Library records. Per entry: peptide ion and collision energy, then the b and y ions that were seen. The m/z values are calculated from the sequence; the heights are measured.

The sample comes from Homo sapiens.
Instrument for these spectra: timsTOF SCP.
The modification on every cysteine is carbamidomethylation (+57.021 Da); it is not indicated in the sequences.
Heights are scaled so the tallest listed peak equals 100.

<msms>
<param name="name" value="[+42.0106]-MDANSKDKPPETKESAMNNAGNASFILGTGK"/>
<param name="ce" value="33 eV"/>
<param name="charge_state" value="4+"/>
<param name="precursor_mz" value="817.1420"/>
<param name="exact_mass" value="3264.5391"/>
<ions>
  <peak mass_to_charge="289.09" I="58" ann="b_2"/>
  <peak mass_to_charge="305.18" I="8" ann="y_3"/>
  <peak mass_to_charge="360.12" I="38" ann="b_3"/>
  <peak mass_to_charge="362.20" I="81" ann="y_4"/>
  <peak mass_to_charge="466.71" I="70" ann="b_8^2"/>
  <peak mass_to_charge="474.17" I="36" ann="b_4"/>
  <peak mass_to_charge="475.29" I="32" ann="y_5"/>
  <peak mass_to_charge="504.28" I="68" ann="y_10^2"/>
  <peak mass_to_charge="561.20" I="28" ann="b_5"/>
  <peak mass_to_charge="568.31" I="100" ann="y_12^2"/>
  <peak mass_to_charge="588.37" I="7" ann="y_6"/>
  <peak mass_to_charge="735.44" I="34" ann="y_7"/>
  <peak mass_to_charge="822.47" I="38" ann="y_8"/>
  <peak mass_to_charge="850.89" I="49" ann="b_15^2"/>
  <peak mass_to_charge="886.41" I="32" ann="b_16^2"/>
  <peak mass_to_charge="891.43" I="8" ann="y_18^2"/>
  <peak mass_to_charge="893.51" I="28" ann="y_9"/>
  <peak mass_to_charge="932.41" I="17" ann="b_8"/>
  <peak mass_to_charge="1007.55" I="36" ann="y_10"/>
  <peak mass_to_charge="1064.57" I="40" ann="y_11"/>
  <peak mass_to_charge="1065.98" I="58" ann="b_19^2"/>
</ions>
</msms>

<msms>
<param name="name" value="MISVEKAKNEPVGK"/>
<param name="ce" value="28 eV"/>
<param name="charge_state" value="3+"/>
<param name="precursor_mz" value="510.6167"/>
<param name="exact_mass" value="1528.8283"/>
<ions>
  <peak mass_to_charge="245.13" I="16" ann="b_2"/>
  <peak mass_to_charge="303.20" I="27" ann="y_3"/>
  <peak mass_to_charge="400.26" I="30" ann="y_4"/>
  <peak mass_to_charge="485.79" I="50" ann="y_9^2"/>
  <peak mass_to_charge="529.30" I="35" ann="y_5"/>
  <peak mass_to_charge="550.31" I="83" ann="y_10^2"/>
  <peak mass_to_charge="599.84" I="39" ann="y_11^2"/>
  <peak mass_to_charge="643.34" I="43" ann="y_6"/>
  <peak mass_to_charge="643.36" I="100" ann="y_12^2"/>
  <peak mass_to_charge="699.90" I="52" ann="y_13^2"/>
  <peak mass_to_charge="771.44" I="34" ann="y_7"/>
  <peak mass_to_charge="842.47" I="24" ann="y_8"/>
  <peak mass_to_charge="887.50" I="34" ann="b_8"/>
</ions>
</msms>

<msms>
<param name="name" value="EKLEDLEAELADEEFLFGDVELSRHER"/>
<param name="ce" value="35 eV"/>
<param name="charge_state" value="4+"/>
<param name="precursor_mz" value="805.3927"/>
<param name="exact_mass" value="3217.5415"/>
<ions>
  <peak mass_to_charge="258.14" I="43" ann="b_2"/>
  <peak mass_to_charge="304.16" I="20" ann="y_2"/>
  <peak mass_to_charge="399.22" I="32" ann="y_6^2"/>
  <peak mass_to_charge="429.22" I="22" ann="b_7^2"/>
  <peak mass_to_charge="441.22" I="5" ann="y_3"/>
  <peak mass_to_charge="464.73" I="24" ann="b_8^2"/>
  <peak mass_to_charge="500.27" I="30" ann="b_4"/>
  <peak mass_to_charge="513.28" I="33" ann="y_8^2"/>
  <peak mass_to_charge="529.26" I="30" ann="b_9^2"/>
  <peak mass_to_charge="599.30" I="13" ann="y_10^2"/>
  <peak mass_to_charge="615.30" I="16" ann="b_5"/>
  <peak mass_to_charge="621.32" I="41" ann="b_11^2"/>
  <peak mass_to_charge="672.84" I="100" ann="y_11^2"/>
  <peak mass_to_charge="678.83" I="30" ann="b_12^2"/>
  <peak mass_to_charge="684.35" I="32" ann="y_5"/>
  <peak mass_to_charge="728.38" I="19" ann="b_6"/>
  <peak mass_to_charge="729.38" I="27" ann="y_12^2"/>
  <peak mass_to_charge="743.35" I="47" ann="b_13^2"/>
  <peak mass_to_charge="802.91" I="53" ann="y_13^2"/>
  <peak mass_to_charge="807.87" I="35" ann="b_14^2"/>
  <peak mass_to_charge="857.43" I="54" ann="b_7"/>
  <peak mass_to_charge="867.43" I="21" ann="y_14^2"/>
  <peak mass_to_charge="881.41" I="20" ann="b_15^2"/>
  <peak mass_to_charge="926.48" I="32" ann="y_7"/>
  <peak mass_to_charge="928.46" I="24" ann="b_8"/>
  <peak mass_to_charge="931.96" I="12" ann="y_15^2"/>
  <peak mass_to_charge="989.47" I="38" ann="y_16^2"/>
  <peak mass_to_charge="1011.48" I="29" ann="b_17^2"/>
  <peak mass_to_charge="1024.99" I="37" ann="y_17^2"/>
  <peak mass_to_charge="1025.55" I="22" ann="y_8"/>
  <peak mass_to_charge="1057.50" I="5" ann="b_9"/>
</ions>
</msms>

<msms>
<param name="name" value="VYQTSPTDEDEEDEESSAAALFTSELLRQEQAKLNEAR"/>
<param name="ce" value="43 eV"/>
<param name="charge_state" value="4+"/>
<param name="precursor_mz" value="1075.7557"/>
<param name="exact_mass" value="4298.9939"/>
<ions>
  <peak mass_to_charge="391.20" I="100" ann="b_3"/>
  <peak mass_to_charge="492.25" I="93" ann="b_4"/>
  <peak mass_to_charge="579.28" I="80" ann="b_5"/>
  <peak mass_to_charge="602.33" I="39" ann="y_5"/>
  <peak mass_to_charge="728.40" I="79" ann="y_12^2"/>
  <peak mass_to_charge="730.42" I="48" ann="y_6"/>
  <peak mass_to_charge="892.40" I="39" ann="b_8"/>
  <peak mass_to_charge="929.52" I="49" ann="y_8"/>
  <peak mass_to_charge="1017.04" I="79" ann="y_17^2"/>
  <peak mass_to_charge="1058.56" I="24" ann="y_9"/>
</ions>
</msms>

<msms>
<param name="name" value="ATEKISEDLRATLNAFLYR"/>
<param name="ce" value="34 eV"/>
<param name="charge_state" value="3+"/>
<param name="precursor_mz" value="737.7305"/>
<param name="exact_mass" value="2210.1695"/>
<ions>
  <peak mass_to_charge="302.13" I="21" ann="b_3"/>
  <peak mass_to_charge="430.23" I="28" ann="b_4"/>
  <peak mass_to_charge="451.27" I="68" ann="y_3"/>
  <peak mass_to_charge="543.31" I="41" ann="b_5"/>
  <peak mass_to_charge="572.30" I="52" ann="b_10^2"/>
  <peak mass_to_charge="598.33" I="37" ann="y_4"/>
  <peak mass_to_charge="612.85" I="36" ann="y_10^2"/>
  <peak mass_to_charge="630.35" I="49" ann="b_6"/>
  <peak mass_to_charge="658.35" I="38" ann="b_12^2"/>
  <peak mass_to_charge="669.37" I="58" ann="y_5"/>
  <peak mass_to_charge="669.39" I="100" ann="y_11^2"/>
  <peak mass_to_charge="771.91" I="39" ann="b_14^2"/>
  <peak mass_to_charge="783.41" I="34" ann="y_6"/>
  <peak mass_to_charge="791.42" I="30" ann="y_13^2"/>
  <peak mass_to_charge="834.94" I="76" ann="y_14^2"/>
  <peak mass_to_charge="874.42" I="63" ann="b_8"/>
  <peak mass_to_charge="891.48" I="62" ann="y_15^2"/>
  <peak mass_to_charge="937.50" I="17" ann="b_17^2"/>
  <peak mass_to_charge="955.53" I="38" ann="y_16^2"/>
  <peak mass_to_charge="997.55" I="34" ann="y_8"/>
  <peak mass_to_charge="1020.05" I="43" ann="y_17^2"/>
  <peak mass_to_charge="1068.58" I="28" ann="y_9"/>
</ions>
</msms>

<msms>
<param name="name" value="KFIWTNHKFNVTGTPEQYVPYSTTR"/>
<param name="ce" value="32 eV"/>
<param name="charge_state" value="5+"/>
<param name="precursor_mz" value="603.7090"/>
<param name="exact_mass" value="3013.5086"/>
<ions>
  <peak mass_to_charge="276.17" I="19" ann="y_2"/>
  <peak mass_to_charge="276.17" I="57" ann="b_2"/>
  <peak mass_to_charge="362.68" I="87" ann="y_6^2"/>
  <peak mass_to_charge="377.21" I="32" ann="y_3"/>
  <peak mass_to_charge="389.25" I="34" ann="b_3"/>
  <peak mass_to_charge="464.25" I="50" ann="b_7^2"/>
  <peak mass_to_charge="464.25" I="48" ann="y_4"/>
  <peak mass_to_charge="528.29" I="33" ann="b_8^2"/>
  <peak mass_to_charge="575.33" I="12" ann="b_4"/>
  <peak mass_to_charge="622.30" I="21" ann="y_10^2"/>
  <peak mass_to_charge="627.31" I="41" ann="y_5"/>
  <peak mass_to_charge="724.36" I="100" ann="y_6"/>
  <peak mass_to_charge="758.91" I="13" ann="b_12^2"/>
  <peak mass_to_charge="787.42" I="30" ann="b_13^2"/>
  <peak mass_to_charge="790.42" I="6" ann="b_6"/>
  <peak mass_to_charge="823.43" I="20" ann="y_7"/>
  <peak mass_to_charge="837.94" I="31" ann="b_14^2"/>
  <peak mass_to_charge="927.48" I="53" ann="b_7"/>
  <peak mass_to_charge="950.99" I="6" ann="b_16^2"/>
  <peak mass_to_charge="986.49" I="18" ann="y_8"/>
</ions>
</msms>